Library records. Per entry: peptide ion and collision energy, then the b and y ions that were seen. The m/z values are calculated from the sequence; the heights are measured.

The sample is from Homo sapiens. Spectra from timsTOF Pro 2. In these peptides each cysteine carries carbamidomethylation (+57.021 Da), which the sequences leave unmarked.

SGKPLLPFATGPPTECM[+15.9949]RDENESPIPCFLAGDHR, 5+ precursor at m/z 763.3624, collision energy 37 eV
347.218 100 b7 2+
370.208 15 b4
536.753 54 y9 2+
555.263 13 y5
596.377 63 b6
632.358 14 b13 2+
806.880 59 y14 2+
815.416 53 y7
840.498 13 b8
975.447 57 y8
1006.966 44 y17 2+
1012.583 35 b10
1072.499 61 y9
1282.636 66 y11
1324.070 32 y22 2+

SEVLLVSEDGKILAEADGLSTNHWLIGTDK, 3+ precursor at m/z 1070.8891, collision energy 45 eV
316.150 27 b3
363.187 20 y3
420.209 100 y4
429.234 50 b4
533.293 10 y5
542.318 34 b5
636.323 38 y11 2+
646.377 9 y6
692.390 47 b13 2+
721.375 22 y13 2+
885.462 9 b17 2+
913.973 10 b18 2+
969.515 31 y8
1083.558 10 y9
1157.605 9 b11
1177.603 9 y22 2+
1242.124 9 y23 2+
1270.689 28 b12
1285.640 10 y24 2+
1335.174 38 y25 2+
1391.717 82 y26 2+
1396.229 43 b26 2+
1441.743 39 y13
1448.259 37 y27 2+
1475.264 20 b28 2+

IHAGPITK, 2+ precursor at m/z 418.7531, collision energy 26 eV
248.160 27 y2
251.150 29 b2
322.187 18 b3
379.209 27 b4
458.297 75 y4
476.262 76 b5
515.319 17 y5
586.356 100 y6
589.346 44 b6
690.393 36 b7
723.415 20 y7

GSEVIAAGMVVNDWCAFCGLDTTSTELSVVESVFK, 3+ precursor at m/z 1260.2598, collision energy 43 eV
628.330 64 b7
708.393 16 y6
894.493 100 y8
1429.678 31 b14
1647.262 57 y30 2+

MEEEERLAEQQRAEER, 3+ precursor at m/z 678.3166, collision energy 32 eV
304.162 86 y2
330.675 44 y5 2+
390.133 32 b3
458.733 100 y7 2+
504.241 85 y4
523.255 72 y8 2+
558.773 42 y9 2+
615.315 83 y10 2+
648.218 67 b5
757.887 25 y12 2+
765.354 70 b12 2+
804.319 47 b6
865.394 86 b14 2+
886.930 42 y14 2+
929.915 59 b15 2+
951.451 28 y15 2+
988.440 43 b8
1373.600 12 b11

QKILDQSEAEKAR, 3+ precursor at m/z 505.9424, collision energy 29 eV
287.669 53 y5 2+
370.245 19 b3
374.251 49 y3
395.706 42 y7 2+
459.736 36 y8 2+
503.294 87 y4
507.267 21 b9 2+
517.249 100 y9 2+
573.791 23 y10 2+
574.331 88 y5
598.356 46 b5
630.333 23 y11 2+
635.836 43 b11 2+
694.381 31 y12 2+
703.373 32 y6
790.405 32 y7
918.464 8 y8
1033.491 39 y9

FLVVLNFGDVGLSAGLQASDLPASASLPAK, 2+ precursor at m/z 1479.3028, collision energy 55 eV
315.203 100 y3
428.287 28 y4
515.319 25 y5
572.381 15 b5
586.356 37 y6
673.388 31 y7
686.424 26 b6
833.492 12 b7
841.478 16 y9
890.513 36 b8
954.562 37 y10
1005.540 95 b9
1104.609 15 b10
1156.621 14 y12
1161.630 14 b11
1227.658 12 y13
1274.714 38 b12
1361.746 12 b13
1525.822 54 y16
1683.891 14 y18

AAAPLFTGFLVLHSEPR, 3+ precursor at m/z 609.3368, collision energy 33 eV
577.819 81 y10 2+
625.305 50 y5
738.389 100 y6
1154.632 46 y10
1255.679 25 y11

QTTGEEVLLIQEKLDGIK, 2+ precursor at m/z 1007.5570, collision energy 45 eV
230.114 43 b2
317.218 67 y3
517.225 46 b5
545.329 20 y5
646.268 19 b6
673.424 93 y6
745.336 100 b7
802.467 52 y7
858.420 80 b8
930.525 81 y8
971.504 41 b9
1043.609 100 y9
1156.694 19 y10
1269.778 37 y11
1368.846 37 y12
1497.889 20 y13

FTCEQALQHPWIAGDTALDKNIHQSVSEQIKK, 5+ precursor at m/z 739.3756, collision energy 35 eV
249.123 100 b2
275.208 99 y2
366.716 36 y6 2+
516.350 69 y4
523.796 12 y9 2+
666.255 25 b5
705.889 25 y12 2+
732.425 49 y6
737.292 44 b6
769.936 37 y13 2+
827.450 55 y14 2+
831.493 55 y7
919.510 49 y16 2+
1046.584 30 y9
1056.058 25 y19 2+
1183.643 12 y10